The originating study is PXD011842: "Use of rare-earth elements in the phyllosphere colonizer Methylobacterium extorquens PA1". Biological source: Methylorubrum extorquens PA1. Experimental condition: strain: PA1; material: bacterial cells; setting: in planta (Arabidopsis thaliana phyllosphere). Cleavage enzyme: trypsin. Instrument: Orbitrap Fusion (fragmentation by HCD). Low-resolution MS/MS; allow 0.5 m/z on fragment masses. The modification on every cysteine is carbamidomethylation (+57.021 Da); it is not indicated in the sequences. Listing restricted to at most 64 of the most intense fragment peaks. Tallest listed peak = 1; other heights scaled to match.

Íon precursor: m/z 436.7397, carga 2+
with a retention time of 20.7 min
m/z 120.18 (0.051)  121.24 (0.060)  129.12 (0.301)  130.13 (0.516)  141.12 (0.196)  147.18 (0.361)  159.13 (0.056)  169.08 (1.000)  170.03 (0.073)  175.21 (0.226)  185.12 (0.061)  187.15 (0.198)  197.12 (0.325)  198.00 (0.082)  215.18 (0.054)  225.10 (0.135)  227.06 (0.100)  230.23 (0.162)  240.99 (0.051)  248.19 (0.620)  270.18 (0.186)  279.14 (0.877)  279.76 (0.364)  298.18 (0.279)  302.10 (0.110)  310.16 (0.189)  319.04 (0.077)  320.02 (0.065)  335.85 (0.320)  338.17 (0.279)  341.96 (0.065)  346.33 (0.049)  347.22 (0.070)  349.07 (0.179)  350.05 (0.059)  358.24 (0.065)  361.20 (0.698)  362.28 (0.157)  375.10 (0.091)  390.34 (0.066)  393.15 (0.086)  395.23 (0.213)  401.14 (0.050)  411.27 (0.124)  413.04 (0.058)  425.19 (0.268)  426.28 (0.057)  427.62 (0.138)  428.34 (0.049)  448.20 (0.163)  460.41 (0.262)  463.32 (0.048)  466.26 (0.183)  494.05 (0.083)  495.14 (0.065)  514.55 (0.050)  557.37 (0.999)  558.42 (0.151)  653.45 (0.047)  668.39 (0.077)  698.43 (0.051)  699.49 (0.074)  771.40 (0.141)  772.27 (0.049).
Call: EGEPVITK [firm]
Modified residues: none
Theoretical neutral mass: 871.4651 Da
Cleavages seen: 6 of 7
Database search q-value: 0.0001
Fragment assignments:
ion	m/z
y1-18	129.12
y1-17	130.13
y1	147.18
a2	159.13
b2-18	169.08
b2	187.15
y2-18	230.23
y2	248.19
y5^2+	279.14
b3-18	298.18
y3	361.20
y3 isotope	362.28
b4-18	395.23
y4	460.41
y5	557.37
y5 isotope	558.42
y6-18	668.39
a7	698.43